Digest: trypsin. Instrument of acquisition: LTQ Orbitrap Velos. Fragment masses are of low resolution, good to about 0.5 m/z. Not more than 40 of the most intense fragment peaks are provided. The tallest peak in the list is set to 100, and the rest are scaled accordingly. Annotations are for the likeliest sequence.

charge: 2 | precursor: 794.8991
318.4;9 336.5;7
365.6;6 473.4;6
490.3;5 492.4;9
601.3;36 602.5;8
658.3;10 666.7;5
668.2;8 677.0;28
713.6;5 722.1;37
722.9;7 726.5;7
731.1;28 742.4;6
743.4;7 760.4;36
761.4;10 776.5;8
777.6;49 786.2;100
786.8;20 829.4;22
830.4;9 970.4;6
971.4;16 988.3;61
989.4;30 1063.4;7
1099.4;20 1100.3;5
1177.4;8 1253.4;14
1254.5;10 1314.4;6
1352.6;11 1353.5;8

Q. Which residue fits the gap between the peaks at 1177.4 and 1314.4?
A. Observed 137.0, residue mass 137.1, matched to histidine (H).

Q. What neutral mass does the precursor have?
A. Computed: 1587.784 Da. Method: (m/z − 1.00728) × 2.

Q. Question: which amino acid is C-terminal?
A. Lysine, i.e. K.

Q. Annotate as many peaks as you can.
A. precursor-H2O^2+ at 786.2, y_8 at 988.3, b_12^2+ at 722.1, y_6 at 760.4, b_5 at 601.3, y_8 M+1 at 989.4, y_11^2+ at 677.0, b_7 at 829.4, y_9-NH3 at 1099.4, precursor-NH3^2+ at 786.8, y_8-NH3 at 971.4, y_10 at 1253.4, y_11 at 1352.6, y_10 M+1 at 1254.5, y_6 M+1 at 761.4, b_7 M+1 at 830.4, b_10 at 1177.4, b_5 M+1 at 602.5, y_11 M+1 at 1353.5, y_12^2+ at 726.5, b_9 at 1063.4, y_6-NH3 at 743.4, y_6-H2O at 742.4, b_11 at 1314.4, y_8-H2O at 970.4, b_4 at 473.4, y_9-NH3 M+1 at 1100.3

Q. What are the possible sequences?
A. HVVHQPMPHNHQK (0.99)

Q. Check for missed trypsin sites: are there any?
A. No.

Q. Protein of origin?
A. Multifunctional fusion protein (BEMITA_LOCUS764, A0A7S5HGP2), residues 80 to 92.